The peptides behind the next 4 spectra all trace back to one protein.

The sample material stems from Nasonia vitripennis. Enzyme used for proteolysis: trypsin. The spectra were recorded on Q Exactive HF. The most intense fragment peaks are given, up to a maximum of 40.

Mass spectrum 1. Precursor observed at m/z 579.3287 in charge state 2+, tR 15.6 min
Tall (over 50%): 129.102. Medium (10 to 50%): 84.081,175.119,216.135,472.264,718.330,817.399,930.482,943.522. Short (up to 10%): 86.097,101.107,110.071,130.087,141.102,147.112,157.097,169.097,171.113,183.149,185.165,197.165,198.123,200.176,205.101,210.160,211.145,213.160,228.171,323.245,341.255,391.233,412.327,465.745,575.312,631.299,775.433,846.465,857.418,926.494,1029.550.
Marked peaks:
  175.119 y1 +R
  631.299 y5
  718.330 y6 +S
  817.399 y7 +V
  930.482 y8 +L
  465.745 y8++
  1029.550 y9 +V
  228.171 b2 +KV
  341.255 b3 +L
  210.160 b2-H2O
  211.145 b2-NH3
  323.245 b3-H2O
  101.107 a1
  200.176 a2
  84.081 imm. K-NH3
  86.097 imm. L/I
  110.071 imm. H
What it could be:
#1 KVLVSSTMHR: secure

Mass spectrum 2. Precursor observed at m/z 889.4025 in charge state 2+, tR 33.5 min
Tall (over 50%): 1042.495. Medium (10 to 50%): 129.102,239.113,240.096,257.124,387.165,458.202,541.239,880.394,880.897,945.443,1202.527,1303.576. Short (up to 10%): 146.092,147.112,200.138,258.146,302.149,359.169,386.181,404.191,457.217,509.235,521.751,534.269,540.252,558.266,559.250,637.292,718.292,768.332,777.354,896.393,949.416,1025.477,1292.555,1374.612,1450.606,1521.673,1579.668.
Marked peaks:
  147.112 y1 +K
  534.269 y4 +QMQ
  777.354 y6 +NE
  945.443 y8 +PA
  1042.495 y9 +P
  521.751 y9++
  1202.527 y10 +C(+57.02)
  1303.576 y11 +T
  1374.612 y12 +A
  1521.673 y13 +F
  257.124 b2 +QQ
  404.191 b3 +F
  129.102 y1-H2O
  258.146 y2-NH3
  1025.477 y9-NH3
  239.113 b2-H2O
  240.096 b2-NH3
  386.181 b3-H2O
  387.165 b3-NH3
  457.217 b4-H2O
  458.202 b4-NH3
  558.266 b5-H2O
  559.250 b5-NH3
  718.292 b6-H2O
  880.394 precursor-H2O++
  509.235 int. PPANE
  637.292 int. PPANEQ
  880.897 precursor-H2O++ M+1
What it could be:
#1 QQFATC(+57.02)PPANEQMQK: secure

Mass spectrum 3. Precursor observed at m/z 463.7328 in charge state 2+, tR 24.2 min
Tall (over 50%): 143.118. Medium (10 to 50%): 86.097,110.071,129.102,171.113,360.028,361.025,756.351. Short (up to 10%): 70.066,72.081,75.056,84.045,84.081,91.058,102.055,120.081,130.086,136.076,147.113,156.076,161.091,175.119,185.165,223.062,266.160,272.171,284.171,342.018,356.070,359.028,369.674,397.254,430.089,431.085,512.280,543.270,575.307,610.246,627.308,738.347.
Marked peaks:
  147.113 y1 +K
  284.171 y2 +H
  397.254 y3 +L
  512.280 y4 +D
  627.308 y5 +D
  756.351 y6 +E
  171.113 b2 +GI
  129.102 y1-H2O
  130.086 y1-NH3
  266.160 y2-H2O
  738.347 y6-H2O
  369.674 y6-H2O++
  143.118 a2
  84.045 imm. E-H2O
  84.081 imm. K-NH3
  86.097 imm. L/I
  102.055 imm. E
  110.071 imm. H
What it could be:
#1 GIEDDLHK: secure

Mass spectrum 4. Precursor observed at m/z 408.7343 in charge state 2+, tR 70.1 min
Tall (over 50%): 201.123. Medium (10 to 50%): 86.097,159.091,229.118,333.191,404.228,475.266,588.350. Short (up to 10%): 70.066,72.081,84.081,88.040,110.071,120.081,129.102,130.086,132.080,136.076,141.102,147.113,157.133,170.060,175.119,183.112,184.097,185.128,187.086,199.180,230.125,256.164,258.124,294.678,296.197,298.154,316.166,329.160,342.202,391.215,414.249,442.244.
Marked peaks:
  147.113 y1 +K
  333.191 y2 +W
  404.228 y3 +A
  475.266 y4 +A
  588.350 y5 +L
  294.678 y5++
  229.118 b2 +DL
  342.202 b3 +L
  129.102 y1-H2O
  130.086 y1-NH3
  316.166 y2-NH3
  88.040 a1
  201.123 a2
  157.133 int. LA-CO
  185.128 int. LA
  256.164 int. LAA
  258.124 int. AW
  329.160 int. AAW
  442.244 int. LAAW
  84.081 imm. K-NH3
  86.097 imm. L/I
  159.091 imm. W
What it could be:
#1 DLLAAWK: secure

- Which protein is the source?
  Eukaryotic translation initiation factor 3 subunit M (100114669, A0A7M7LIV1).

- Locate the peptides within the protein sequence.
  GIEDDLHK (38-45), QQFATCPPANEQMQK (151-165), KVLVSSTMHR (334-343), DLLAAWK (355-361).

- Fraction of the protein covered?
  Coverage 10% (40/392 residues).